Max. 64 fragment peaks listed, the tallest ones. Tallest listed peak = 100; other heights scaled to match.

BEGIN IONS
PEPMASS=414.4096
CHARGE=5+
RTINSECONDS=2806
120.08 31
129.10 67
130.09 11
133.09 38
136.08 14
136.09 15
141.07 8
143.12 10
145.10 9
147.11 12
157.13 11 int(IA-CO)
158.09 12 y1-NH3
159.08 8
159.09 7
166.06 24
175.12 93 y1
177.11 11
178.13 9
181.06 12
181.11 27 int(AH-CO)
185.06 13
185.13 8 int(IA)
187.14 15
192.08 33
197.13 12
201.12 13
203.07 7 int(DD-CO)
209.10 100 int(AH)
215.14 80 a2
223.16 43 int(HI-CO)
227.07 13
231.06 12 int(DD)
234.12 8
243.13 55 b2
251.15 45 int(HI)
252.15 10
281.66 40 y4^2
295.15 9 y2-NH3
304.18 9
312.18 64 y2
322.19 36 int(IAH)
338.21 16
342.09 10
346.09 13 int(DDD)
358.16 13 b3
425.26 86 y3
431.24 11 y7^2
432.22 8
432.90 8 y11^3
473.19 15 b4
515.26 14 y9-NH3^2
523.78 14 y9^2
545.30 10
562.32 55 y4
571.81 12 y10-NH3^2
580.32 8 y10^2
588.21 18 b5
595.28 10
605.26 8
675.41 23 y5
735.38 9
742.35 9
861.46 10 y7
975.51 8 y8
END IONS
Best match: LEDDDIAHIANGELHIHR
Conf.: 99%
Molecular formula: C88H138N28O30 | Calculated monoisotopic mass: 2067.0134 Da | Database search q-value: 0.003 | Precursor neutral mass: 2067.012 Da | Peptide ends: one end was not made by the enzyme | Residues the ladder does not order: L1-E2, I6-A7, G12-E13

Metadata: Digestion: trypsin. The instrument was Q Exactive, and the fragmentation method was HCD.